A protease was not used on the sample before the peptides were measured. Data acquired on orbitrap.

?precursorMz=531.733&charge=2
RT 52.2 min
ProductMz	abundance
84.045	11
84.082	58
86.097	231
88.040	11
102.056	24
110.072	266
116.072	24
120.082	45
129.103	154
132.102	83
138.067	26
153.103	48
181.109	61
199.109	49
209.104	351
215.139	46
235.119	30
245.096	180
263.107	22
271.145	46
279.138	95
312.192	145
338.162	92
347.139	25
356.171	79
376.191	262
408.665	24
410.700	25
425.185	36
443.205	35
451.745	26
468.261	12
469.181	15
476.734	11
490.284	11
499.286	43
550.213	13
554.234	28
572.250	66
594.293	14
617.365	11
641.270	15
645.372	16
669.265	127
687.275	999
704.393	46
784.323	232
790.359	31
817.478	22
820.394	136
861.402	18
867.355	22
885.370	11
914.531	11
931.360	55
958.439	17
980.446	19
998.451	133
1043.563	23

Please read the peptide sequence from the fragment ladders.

Given a precursor m/z of 531.733 and a charge of 2+, the neutral mass equals 1061.451 Da.

y-ion ladder, read starting at the C-terminus, from H2O plus a proton (19.018):
y1 132.102: +113.084 = L/I
y2 279.138: +147.036 = M(+15.99)
y3 376.191: +97.053 = P
Last y ion to MH+: 686.27 = an open gap

The b ions, taken from the N-terminus, build up from a proton (1.007):
b2 209.104: +208.097 = possibly A + H (order not shown)
b3 356.171: +147.067 = F
b4 443.205: +87.034 = S
b5 572.250: +129.045 = E
b6 687.275: +115.025 = D
b7 784.323: +97.048 = P
b8 931.360: +147.037 = M(+15.99)
Taking water and the last b ion from MH+ leaves 113.09 = L/I

The steps fix (208.097 Da)FSEDPM[Oxidation]L, where a mass stands for residues that they leave open. L = Leu or Ile.

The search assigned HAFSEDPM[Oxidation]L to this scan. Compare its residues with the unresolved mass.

208.097: HA, 208.096 by calculation
The peptide's calculated mass is 1061.449 Da.

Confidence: firm, 99%
What each peak is:
84.045 Imm-E-H2O
86.097 Imm-L/I
88.040 Imm-D
102.056 Imm-E
110.072 Imm-H
120.082 Imm-F
132.102 y1
181.109 a2
209.104 b2
215.139 y2-CH4SO
245.096 int. PM[Oxidation]
279.138 y2
312.192 y3-CH4SO
338.162 b3-H2O
356.171 b3
376.191 y3
443.205 b4
554.234 b5-H2O
572.250 b5
669.265 b6-H2O
687.275 b6
784.323 b7
790.359 y7-CH4SO
861.402 y8-CH4SO
931.360 b8